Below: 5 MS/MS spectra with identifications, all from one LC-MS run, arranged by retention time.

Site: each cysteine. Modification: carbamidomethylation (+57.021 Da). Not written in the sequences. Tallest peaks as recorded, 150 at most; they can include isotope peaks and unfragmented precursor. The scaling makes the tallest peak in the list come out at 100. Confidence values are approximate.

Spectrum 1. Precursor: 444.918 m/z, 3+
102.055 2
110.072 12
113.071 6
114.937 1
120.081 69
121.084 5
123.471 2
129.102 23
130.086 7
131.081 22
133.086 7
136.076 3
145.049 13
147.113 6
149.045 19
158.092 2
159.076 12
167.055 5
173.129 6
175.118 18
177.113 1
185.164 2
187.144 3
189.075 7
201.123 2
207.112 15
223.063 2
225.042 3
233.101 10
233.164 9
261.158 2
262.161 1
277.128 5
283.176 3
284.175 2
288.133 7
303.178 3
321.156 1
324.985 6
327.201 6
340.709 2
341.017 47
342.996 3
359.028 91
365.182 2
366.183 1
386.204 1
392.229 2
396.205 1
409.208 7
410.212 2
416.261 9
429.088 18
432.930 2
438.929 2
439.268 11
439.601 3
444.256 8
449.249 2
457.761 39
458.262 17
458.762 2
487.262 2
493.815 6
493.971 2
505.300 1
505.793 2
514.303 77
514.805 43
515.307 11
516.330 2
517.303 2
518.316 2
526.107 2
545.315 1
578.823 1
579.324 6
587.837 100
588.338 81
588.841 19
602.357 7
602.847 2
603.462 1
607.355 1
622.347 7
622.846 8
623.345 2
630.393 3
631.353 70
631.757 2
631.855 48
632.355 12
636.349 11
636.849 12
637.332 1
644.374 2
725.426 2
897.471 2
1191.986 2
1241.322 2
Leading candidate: ASFLNREVLQR, 99%
PTMs: none; Molecular formula: C58H97N19O17; Protein match: Xaa-Pro dipeptidase (PEPD, P12955); Observed mass: 1331.732 Da
Assignments:
102.055 → immonium E
120.081 → immonium F
121.084 → immonium F isotope
131.081 → a2
158.092 → y1-NH3
159.076 → b2
175.118 → y1
233.164 → int. FL-CO
261.158 → int. FL
288.133 → b3-H2O
303.178 → y2
392.229 → y6-NH3++
416.261 → y3
449.249 → y7-NH3++
457.761 → y7++
458.262 → y7++ isotope
458.762 → y7++ 2nd isotope
505.300 → y8-H2O++
505.793 → y8-NH3++
514.303 → y8++
514.805 → y8++ isotope
515.307 → y8++ 2nd isotope
579.324 → y9-NH3++
587.837 → y9++
588.338 → y9++ isotope
588.841 → y9++ 2nd isotope
622.347 → y10-H2O++
622.846 → y10-NH3++
623.345 → y10-NH3++ isotope
631.353 → y10++
631.855 → y10++ isotope
632.355 → y10++ 2nd isotope
644.374 → y5

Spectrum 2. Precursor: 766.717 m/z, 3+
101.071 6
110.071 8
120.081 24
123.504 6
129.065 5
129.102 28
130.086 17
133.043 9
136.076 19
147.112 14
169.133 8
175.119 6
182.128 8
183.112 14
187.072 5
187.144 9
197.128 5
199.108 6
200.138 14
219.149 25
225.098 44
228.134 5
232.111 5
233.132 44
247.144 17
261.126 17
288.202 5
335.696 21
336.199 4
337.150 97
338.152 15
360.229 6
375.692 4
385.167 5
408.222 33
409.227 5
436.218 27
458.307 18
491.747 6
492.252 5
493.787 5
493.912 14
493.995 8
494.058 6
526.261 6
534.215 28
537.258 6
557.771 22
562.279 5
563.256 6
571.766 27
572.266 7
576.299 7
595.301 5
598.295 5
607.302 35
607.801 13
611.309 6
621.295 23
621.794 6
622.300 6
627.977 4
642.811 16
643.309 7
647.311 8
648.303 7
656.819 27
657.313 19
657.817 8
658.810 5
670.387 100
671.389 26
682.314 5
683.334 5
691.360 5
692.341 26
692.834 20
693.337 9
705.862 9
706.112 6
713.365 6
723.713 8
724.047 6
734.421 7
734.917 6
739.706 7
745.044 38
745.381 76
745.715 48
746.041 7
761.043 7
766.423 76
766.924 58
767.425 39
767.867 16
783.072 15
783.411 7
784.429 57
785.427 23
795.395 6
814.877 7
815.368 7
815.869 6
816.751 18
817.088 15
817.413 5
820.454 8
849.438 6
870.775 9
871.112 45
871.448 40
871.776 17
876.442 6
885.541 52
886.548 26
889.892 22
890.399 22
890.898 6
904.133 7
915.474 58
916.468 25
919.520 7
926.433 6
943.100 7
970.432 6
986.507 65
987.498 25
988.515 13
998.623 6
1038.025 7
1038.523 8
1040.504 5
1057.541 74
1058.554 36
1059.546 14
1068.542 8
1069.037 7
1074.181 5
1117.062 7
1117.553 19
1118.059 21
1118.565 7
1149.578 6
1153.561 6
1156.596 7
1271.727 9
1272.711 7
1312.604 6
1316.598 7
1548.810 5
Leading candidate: SHSNKLVTDCVAAMNPDAVLR, 99%
PTMs: only the fixed ones; Molecular formula: C95H160N30O32S2; Protein match: 3'(2'),5'-bisphosphate nucleotidase 1 (BPNT1, O95861); Observed mass: 2297.129 Da
Assignments:
110.071 → immonium H
133.043 → immonium C(cam)
175.119 → y1
225.098 → b2
288.202 → y2
335.696 → y6++
336.199 → y6++ isotope
458.307 → y4
491.747 → b9++
492.252 → b9++ isotope
563.256 → b10-NH3++
571.766 → b10++
572.266 → b10++ isotope
621.295 → b11++
621.794 → b11++ isotope
622.300 → b11++ 2nd isotope
648.303 → b12-NH3++
656.819 → b12++
670.387 → y6
671.389 → y6 isotope
683.334 → b13-H2O++
692.341 → b13++
761.043 → precursor-NH3+++
784.429 → y7
785.427 → y7 isotope
814.877 → b15++
915.474 → y8
986.507 → y9
1057.541 → y10

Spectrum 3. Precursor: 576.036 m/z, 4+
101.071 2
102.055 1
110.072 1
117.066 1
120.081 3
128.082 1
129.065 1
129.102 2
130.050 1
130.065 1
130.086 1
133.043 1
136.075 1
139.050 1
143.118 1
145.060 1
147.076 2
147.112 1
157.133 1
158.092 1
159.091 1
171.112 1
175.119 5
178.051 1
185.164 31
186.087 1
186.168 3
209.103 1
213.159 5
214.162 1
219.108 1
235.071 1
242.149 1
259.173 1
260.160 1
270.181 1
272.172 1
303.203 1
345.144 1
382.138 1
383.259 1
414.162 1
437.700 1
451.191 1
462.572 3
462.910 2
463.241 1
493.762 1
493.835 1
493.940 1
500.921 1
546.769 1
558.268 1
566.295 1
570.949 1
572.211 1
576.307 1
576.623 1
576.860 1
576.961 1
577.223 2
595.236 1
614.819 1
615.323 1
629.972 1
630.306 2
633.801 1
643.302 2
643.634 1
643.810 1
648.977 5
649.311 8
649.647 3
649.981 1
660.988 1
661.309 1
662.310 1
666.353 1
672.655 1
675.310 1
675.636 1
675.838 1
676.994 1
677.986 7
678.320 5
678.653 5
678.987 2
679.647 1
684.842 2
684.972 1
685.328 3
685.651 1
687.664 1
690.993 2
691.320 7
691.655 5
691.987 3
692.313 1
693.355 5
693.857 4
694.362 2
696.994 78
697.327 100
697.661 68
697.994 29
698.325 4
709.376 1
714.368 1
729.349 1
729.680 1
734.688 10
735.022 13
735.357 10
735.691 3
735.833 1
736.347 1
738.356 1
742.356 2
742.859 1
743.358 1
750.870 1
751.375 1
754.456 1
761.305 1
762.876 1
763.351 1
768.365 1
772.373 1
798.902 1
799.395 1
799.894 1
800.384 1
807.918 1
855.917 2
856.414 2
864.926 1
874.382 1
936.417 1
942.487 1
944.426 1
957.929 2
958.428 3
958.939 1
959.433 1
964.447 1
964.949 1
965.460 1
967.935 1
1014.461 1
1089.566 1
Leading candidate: VIGSGCNLDSARFRYLMGER, 90%
PTMs: only the fixed ones; Molecular formula: C97H157N31O30S2; Protein match: L-lactate dehydrogenase A chain (LDHA, P00338); Observed mass: 2300.115 Da
Assignments:
102.055 → immonium E
117.066 → int. GS-CO
120.081 → immonium F
133.043 → immonium C(cam)
136.075 → immonium Y
143.118 → int. IG-CO
145.060 → int. GS
158.092 → y1-NH3
171.112 → int. IG
175.119 → y1
185.164 → a2
186.168 → a2 isotope
213.159 → b2
214.162 → b2 isotope
270.181 → b3
462.572 → y11+++
462.910 → y11+++ isotope
463.241 → y11+++ 2nd isotope
500.921 → y12+++
629.972 → y15+++
648.977 → y16+++
649.311 → y16+++ isotope
649.647 → y16+++ 2nd isotope
649.981 → y16+++ 3rd isotope
677.986 → y17+++
678.320 → y17+++ isotope
678.653 → y17+++ 2nd isotope
678.987 → y17+++ 3rd isotope
684.842 → y11-NH3++
693.355 → y11++
693.857 → y11++ isotope
694.362 → y11++ 2nd isotope
696.994 → y18+++
697.327 → y18+++ isotope
697.661 → y18+++ 2nd isotope
697.994 → y18+++ 3rd isotope
734.688 → y19+++
735.022 → y19+++ isotope
735.357 → y19+++ 2nd isotope
735.691 → y19+++ 3rd isotope
742.356 → y12-NH3++
742.859 → y12-NH3++ isotope
743.358 → y12-NH3++ 2nd isotope
750.870 → y12++
751.375 → y12++ isotope
768.365 → y6
798.902 → y13-NH3++
855.917 → y14-NH3++
856.414 → y14-NH3++ isotope
964.447 → y16-NH3++
964.949 → y16-NH3++ isotope
965.460 → y16-NH3++ 2nd isotope

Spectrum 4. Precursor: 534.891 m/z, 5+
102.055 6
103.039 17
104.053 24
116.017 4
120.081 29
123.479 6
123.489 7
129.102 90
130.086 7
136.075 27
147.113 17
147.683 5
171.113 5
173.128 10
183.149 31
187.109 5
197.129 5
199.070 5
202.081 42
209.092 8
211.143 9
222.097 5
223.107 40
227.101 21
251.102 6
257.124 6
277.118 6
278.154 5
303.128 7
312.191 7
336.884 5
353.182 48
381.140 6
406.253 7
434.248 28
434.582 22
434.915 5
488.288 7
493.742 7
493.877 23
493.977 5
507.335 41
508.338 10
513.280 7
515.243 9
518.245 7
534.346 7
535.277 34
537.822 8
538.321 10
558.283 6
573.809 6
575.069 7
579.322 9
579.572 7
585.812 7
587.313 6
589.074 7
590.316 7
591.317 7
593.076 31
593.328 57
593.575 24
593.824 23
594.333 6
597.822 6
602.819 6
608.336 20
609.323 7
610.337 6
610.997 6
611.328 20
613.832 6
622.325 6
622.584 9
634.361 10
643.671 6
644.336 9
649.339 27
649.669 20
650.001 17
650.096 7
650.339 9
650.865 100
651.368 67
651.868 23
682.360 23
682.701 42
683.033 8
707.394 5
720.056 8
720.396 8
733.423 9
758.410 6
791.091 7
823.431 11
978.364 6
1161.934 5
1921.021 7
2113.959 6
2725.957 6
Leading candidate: SNTPILVDGKDVMPEVNKVLDKMK, 99%
PTMs: none; Molecular formula: C116H200N30O37S2; Protein match: Glucose-6-phosphate isomerase (GPI, P06744); Observed mass: 2669.419 Da
Assignments:
102.055 → immonium E
104.053 → immonium M
129.102 → y1-H2O
130.086 → y1-NH3
147.113 → y1
202.081 → b2
278.154 → y2
303.128 → b3
312.191 → int. TPI
406.253 → y3
434.248 → y11+++
434.582 → y11+++ isotope
434.915 → y11+++ 2nd isotope
488.288 → y8++
513.280 → b10++
537.822 → y9++
538.321 → int. PILVD
593.328 → y10-H2O++
593.824 → y10-H2O++ isotope
608.336 → b6-H2O
609.323 → b6-NH3
610.997 → y16+++
611.328 → b12-H2O++
634.361 → y5
649.339 → y17+++
649.669 → y17+++ isotope
650.001 → y17+++ 2nd isotope
650.339 → y17+++ 3rd isotope
650.865 → y11++
651.368 → y11++ isotope
651.868 → y11++ 2nd isotope
682.360 → y18+++
707.394 → y12-H2O++
720.056 → y19+++
720.396 → y19+++ isotope
733.423 → y6
823.431 → y14++

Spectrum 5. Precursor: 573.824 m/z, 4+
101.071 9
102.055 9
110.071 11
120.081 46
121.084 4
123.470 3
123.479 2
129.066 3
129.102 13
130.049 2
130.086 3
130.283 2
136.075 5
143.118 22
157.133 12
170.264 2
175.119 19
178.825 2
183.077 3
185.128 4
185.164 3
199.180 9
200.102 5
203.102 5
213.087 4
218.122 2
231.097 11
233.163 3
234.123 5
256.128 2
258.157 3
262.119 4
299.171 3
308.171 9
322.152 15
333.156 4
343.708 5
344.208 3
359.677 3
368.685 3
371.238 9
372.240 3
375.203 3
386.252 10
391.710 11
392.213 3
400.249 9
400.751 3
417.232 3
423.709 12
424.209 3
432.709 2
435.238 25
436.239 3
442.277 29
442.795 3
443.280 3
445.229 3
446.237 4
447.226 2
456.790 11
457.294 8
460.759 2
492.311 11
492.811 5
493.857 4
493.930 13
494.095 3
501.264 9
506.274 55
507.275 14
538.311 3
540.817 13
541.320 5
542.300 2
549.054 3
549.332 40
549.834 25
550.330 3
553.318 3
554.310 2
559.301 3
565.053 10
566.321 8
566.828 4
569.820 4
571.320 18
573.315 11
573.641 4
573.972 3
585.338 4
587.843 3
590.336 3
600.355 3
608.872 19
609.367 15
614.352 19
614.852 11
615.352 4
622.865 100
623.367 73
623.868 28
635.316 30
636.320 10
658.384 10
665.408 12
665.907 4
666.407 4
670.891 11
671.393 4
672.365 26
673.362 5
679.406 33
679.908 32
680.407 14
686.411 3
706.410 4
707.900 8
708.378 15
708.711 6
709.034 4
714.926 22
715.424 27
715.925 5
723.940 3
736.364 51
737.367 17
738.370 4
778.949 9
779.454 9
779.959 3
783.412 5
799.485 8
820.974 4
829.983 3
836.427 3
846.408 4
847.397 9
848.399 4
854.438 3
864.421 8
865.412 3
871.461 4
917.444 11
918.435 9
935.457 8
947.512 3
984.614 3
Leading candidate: GLHHKILLANFLAQTEALM[Oxidation]R, 99%
PTMs: oxidation on M19; Molecular formula: C103H170N30O27S; Protein match: Glucose-6-phosphate isomerase (GPI, P06744); Observed mass: 2291.267 Da
Assignments:
101.071 → immonium Q
102.055 → immonium E
110.071 → immonium H
120.081 → immonium F
121.084 → immonium F isotope
143.118 → a2
157.133 → int. LA-CO
175.119 → y1
185.128 → int. LA
200.102 → int. AQ
203.102 → int. TE-CO
213.087 → int. TE-H2O
218.122 → y3++
231.097 → int. TE
234.123 → int. NF-CO
258.157 → y2-CH4SO
262.119 → int. NF
299.171 → int. LAN
308.171 → b3
322.152 → y2
333.156 → int. ANF
343.708 → b6++
344.208 → b6++ isotope
359.677 → y6-H2O++
368.685 → y6++
371.238 → y3-CH4SO
372.240 → y3-CH4SO isotope
375.203 → int. NFL
400.249 → b7++
400.751 → b7++ isotope
417.232 → a4
423.709 → y7-H2O++
424.209 → y7-H2O++ isotope
435.238 → y3
436.239 → y3 isotope
442.277 → y4-CH4SO
443.280 → y4-CH4SO isotope
445.229 → b4
446.237 → int. LANF
456.790 → b8++
457.294 → b8++ isotope
492.311 → b9++
492.811 → b9++ isotope
506.274 → y4
507.275 → y4 isotope
540.817 → b10-NH3++
541.320 → b10-NH3++ isotope
549.332 → b10++
549.834 → b10++ isotope
550.330 → b10++ 2nd isotope
553.318 → b15+++
571.320 → y5-CH4SO
614.352 → b11-NH3++
614.852 → b11-NH3++ isotope
615.352 → b11-NH3++ 2nd isotope
622.865 → b11++
623.367 → b11++ isotope
623.868 → b11++ 2nd isotope
635.316 → y5
636.320 → y5 isotope
670.891 → b12-NH3++
671.393 → b12-NH3++ isotope
672.365 → y6-CH4SO
673.362 → y6-CH4SO isotope
679.406 → b12++
679.908 → b12++ isotope
680.407 → b12++ 2nd isotope
686.411 → b6
706.410 → b13-NH3++
714.926 → b13++
715.424 → b13++ isotope
715.925 → b13++ 2nd isotope
736.364 → y6
737.367 → y6 isotope
738.370 → y6 2nd isotope
778.949 → b14++
779.454 → b14++ isotope
779.959 → b14++ 2nd isotope
799.485 → b7
846.408 → y7-H2O
847.397 → y7-NH3
848.399 → y7-NH3 isotope
864.421 → y7
871.461 → y8-CH4SO
917.444 → y8-H2O
918.435 → y8-NH3
935.457 → y8

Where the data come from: The sample was obtained from Homo sapiens. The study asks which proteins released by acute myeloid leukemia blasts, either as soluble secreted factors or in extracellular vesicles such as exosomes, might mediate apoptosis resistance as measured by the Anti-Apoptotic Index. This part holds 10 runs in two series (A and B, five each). Sample conditions: clinical group: acute myeloid leukemia; method: Q Exactive LC-MS/MS. Peptides were generated by digestion with trypsin. MS/MS fragmentation: HCD.